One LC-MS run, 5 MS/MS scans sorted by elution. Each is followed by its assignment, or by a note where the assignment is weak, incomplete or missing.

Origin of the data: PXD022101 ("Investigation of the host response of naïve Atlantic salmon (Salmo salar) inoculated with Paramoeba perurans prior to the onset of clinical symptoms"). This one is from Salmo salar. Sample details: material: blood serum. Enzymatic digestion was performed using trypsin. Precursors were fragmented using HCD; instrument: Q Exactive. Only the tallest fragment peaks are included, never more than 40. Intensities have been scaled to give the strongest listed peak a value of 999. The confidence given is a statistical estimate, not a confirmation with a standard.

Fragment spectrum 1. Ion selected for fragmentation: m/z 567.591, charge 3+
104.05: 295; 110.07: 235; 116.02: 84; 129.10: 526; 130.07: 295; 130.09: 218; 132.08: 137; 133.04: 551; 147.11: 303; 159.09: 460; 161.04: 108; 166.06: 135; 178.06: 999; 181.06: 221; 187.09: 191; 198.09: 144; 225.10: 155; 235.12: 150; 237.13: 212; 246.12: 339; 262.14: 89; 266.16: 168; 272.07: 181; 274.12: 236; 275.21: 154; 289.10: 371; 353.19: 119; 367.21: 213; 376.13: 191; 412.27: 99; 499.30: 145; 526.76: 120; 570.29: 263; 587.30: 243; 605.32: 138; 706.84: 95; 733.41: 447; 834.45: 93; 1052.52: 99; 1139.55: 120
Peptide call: C[Carbamidomethyl]QSWSSMTPHSHKK
How sure: 0.99
Alternatives: n/a
Fragment ions: 147.11 (y1 +K) | 275.21 (y2 +K) | 412.27 (y3 +H) | 499.30 (y4 +S) | 733.41 (y6 +PH) | 367.21 (y6 2+) | 834.45 (y7 +T) | 1052.52 (y9 +SM) | 526.76 (y9 2+) | 1139.55 (y10 +S) | 570.29 (y10 2+) | 706.84 (y12 2+ +SW) | 289.10 (b2 +C[Carbamidomethyl]Q) | 376.13 (b3 +S) | 129.10 (y1-H2O) | 130.09 (y1-NH3) | 272.07 (b2-NH3) | 133.04 (a1) | 225.10 (internal HS) | 235.12 (internal PH) | 246.12 (internal SW-CO) | 266.16 (internal HK) | 274.12 (internal SW) | 353.19 (internal SHK) | 587.30 (internal PHSHK) | 104.05 (M immonium) | 110.07 (H immonium) | 159.09 (W immonium)

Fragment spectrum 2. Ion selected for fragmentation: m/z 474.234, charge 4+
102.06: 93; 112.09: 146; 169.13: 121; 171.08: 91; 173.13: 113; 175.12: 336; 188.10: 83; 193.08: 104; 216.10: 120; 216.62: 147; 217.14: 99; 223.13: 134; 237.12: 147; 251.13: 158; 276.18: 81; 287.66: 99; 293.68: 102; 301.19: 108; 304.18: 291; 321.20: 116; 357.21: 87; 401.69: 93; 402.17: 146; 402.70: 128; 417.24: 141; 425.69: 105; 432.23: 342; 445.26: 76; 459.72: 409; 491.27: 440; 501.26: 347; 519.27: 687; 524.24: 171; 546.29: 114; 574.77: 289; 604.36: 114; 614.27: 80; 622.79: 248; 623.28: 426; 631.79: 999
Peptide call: RFQSINTENTEENRR
How sure: 0.99
Alternatives: n/a
Fragment ions: 175.12 (y1 +R) | 445.26 (y3 +NR) | 223.13 (y3 2+) | 287.66 (y4 2+ +E) | 402.70 (y6 2+ +TE) | 459.72 (y7 2+ +N) | 524.24 (y8 2+ +E) | 574.77 (y9 2+ +T) | 631.79 (y10 2+ +N) | 304.18 (b2 +RF) | 432.23 (b3 +Q) | 216.62 (b3 2+) | 519.27 (b4 +S) | 622.79 (y10-H2O 2+) | 623.28 (y10-NH3 2+) | 501.26 (b4-H2O) | 251.13 (b4-H2O 2+) | 276.18 (a2) | 491.27 (a4) | 188.10 (internal QS-CO) | 216.10 (internal QS) | 102.06 (E immonium) | 112.09 (R-NH3 immonium)

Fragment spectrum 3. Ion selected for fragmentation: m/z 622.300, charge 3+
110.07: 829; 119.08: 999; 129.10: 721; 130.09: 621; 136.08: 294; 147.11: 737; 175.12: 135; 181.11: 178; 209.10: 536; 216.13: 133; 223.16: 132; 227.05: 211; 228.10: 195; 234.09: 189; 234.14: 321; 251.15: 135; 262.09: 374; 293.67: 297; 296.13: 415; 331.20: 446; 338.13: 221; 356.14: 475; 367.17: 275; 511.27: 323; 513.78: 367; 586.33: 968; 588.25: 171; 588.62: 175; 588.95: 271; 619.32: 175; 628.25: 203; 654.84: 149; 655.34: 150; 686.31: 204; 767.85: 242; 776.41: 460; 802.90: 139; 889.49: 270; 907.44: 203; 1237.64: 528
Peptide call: TC[Carbamidomethyl]GTHAPYMRPVYPSK
How sure: 0.99
Alternatives: n/a
Fragment ions: 147.11 (y1 +K) | 234.14 (y2 +S) | 331.20 (y3 +P) | 1237.64 (y10) | 619.32 (y10 2+) | 654.84 (y11 2+ +A) | 588.62 (y15 3+) | 262.09 (b2 +TC[Carbamidomethyl]) | 628.25 (b6) | 588.25 (b10 2+) | 686.31 (b12 2+ +PV) | 767.85 (b13 2+ +Y) | 129.10 (y1-H2O) | 130.09 (y1-NH3) | 216.13 (y2-H2O) | 234.09 (a2) | 181.11 (internal HA-CO) | 209.10 (internal HA) | 296.13 (internal GTH) | 367.17 (internal GTHA) | 110.07 (H immonium) | 136.08 (Y immonium) | 588.95 (y15 3+ isotope) | 655.34 (y11 2+ isotope)

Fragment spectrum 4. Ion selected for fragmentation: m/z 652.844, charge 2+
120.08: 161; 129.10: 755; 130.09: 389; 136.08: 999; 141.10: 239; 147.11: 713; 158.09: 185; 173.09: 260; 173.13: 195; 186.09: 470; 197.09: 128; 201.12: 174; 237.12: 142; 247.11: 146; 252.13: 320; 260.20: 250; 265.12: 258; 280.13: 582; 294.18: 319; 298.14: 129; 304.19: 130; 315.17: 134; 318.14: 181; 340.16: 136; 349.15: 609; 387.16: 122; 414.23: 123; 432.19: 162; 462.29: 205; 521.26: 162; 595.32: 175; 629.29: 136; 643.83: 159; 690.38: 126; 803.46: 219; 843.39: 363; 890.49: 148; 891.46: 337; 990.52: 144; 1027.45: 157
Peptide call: DRDLEVDTTLK
How sure: 0.80
Alternatives: something unlisted (confidence 0.20)
Fragment ions: 147.11 (y1 +K) | 260.20 (y2 +L) | 462.29 (y4 +TT) | 595.32 (y10 2+) | 387.16 (b3 +DRD) | 629.29 (b5 +LE) | 843.39 (b7 +VD) | 129.10 (y1-H2O) | 130.09 (y1-NH3) | 1027.45 (b9-H2O) | 643.83 (prec-H2O 2+)

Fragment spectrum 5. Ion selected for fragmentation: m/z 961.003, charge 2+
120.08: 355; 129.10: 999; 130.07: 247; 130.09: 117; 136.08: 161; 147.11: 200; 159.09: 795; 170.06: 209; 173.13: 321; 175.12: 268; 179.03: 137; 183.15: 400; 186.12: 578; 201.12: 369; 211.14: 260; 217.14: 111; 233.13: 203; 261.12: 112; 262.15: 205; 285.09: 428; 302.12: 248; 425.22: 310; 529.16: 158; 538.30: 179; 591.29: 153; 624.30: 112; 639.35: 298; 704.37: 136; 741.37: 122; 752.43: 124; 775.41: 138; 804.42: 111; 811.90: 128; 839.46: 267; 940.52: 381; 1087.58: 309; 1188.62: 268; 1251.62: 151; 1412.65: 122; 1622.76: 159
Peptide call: IGKPITC[Carbamidomethyl]ATQMLESMIK
How sure: 0.60
Alternatives: something unlisted (confidence 0.40)
Fragment ions: 147.11 (y1 +K) | 1412.65 (y12) | 811.90 (y14 2+ +PI) | 129.10 (y1-H2O) | 130.09 (y1-NH3)
Probably co-isolated: WDEDGETFTSLTLYSR/2 at m/z 960.44, with 175.12 (y1) | 262.15 (y2) | 425.22 (y3) | 538.30 (y4) | 639.35 (y5) | 752.43 (y6) | 839.46 (y7) | 1087.58 (y9) | 1188.62 (y10)